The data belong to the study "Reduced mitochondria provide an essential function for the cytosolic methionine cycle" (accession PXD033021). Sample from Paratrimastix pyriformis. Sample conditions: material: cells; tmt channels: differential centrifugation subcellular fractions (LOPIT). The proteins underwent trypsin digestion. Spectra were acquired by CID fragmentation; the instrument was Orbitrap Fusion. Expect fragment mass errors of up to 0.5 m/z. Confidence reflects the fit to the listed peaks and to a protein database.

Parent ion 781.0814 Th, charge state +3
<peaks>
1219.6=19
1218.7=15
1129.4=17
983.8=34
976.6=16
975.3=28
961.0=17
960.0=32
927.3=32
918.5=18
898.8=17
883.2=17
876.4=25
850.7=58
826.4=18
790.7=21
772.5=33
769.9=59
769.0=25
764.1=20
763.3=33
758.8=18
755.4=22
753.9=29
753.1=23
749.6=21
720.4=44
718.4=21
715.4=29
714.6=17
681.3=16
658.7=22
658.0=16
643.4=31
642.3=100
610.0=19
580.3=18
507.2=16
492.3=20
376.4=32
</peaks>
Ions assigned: y5 642.3 | y6 +L 755.4 | y7 +A 826.4 | y14²⁺ 769.0 | b6 876.4 | b9²⁺ +VQD 610.0 | b10²⁺ +P 658.7 | b12²⁺ +LS 758.8 | b14²⁺ +AL 850.7 | y5 M+1 643.4
Candidate: (tmt)-EALDM(ox)AVQDPLSALPELQR (very likely)
Modifications: a TMT 6/10/11-plex tag on the N-terminus and oxidation on M5 | Elemental formula: C98[13C]4H170N25[15N]O34S | Calculated mass: 2340.2198 Da | Error: +1.1 ppm | Matched intensity: 32% | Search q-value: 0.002 | Taxon: Paratrimastix pyriformis | Observed mass: 2340.222 Da